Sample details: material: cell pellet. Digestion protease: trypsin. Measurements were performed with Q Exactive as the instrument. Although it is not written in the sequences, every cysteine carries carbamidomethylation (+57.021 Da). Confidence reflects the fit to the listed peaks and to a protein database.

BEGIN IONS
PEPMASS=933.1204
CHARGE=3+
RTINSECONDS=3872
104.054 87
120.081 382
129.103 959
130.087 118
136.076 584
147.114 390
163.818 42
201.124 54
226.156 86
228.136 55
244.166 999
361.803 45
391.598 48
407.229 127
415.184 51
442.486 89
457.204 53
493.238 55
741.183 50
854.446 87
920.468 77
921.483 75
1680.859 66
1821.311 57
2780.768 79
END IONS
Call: KYGGSFTISNSMEEAFKDADIVYPK
Probability correct: 0.90
Other contenders: none
Calculated mass: 2796.3316 Da | Explained intensity: 86% | Backbone bonds with an ion: 6 of 24 | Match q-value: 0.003 | Protein match: Knotted carbamoyltransferase YgeW (ygeW, A0A0B7GWW4) | Protein positions: 245-269 | Order taken from the database: K1-S5, F6-I8, S9-K17, D18-V22
Interpreted peaks:
147.114 → y1
244.166 → y2
407.229 → y3
920.468 → y8
493.238 → b5
854.446 → b8
129.103 → y1-18
130.087 → y1-17
226.156 → y2-18
201.124 → IS internal
415.184 → DADI internal
104.054 → Imm-M
120.081 → Imm-F
136.076 → Imm-Y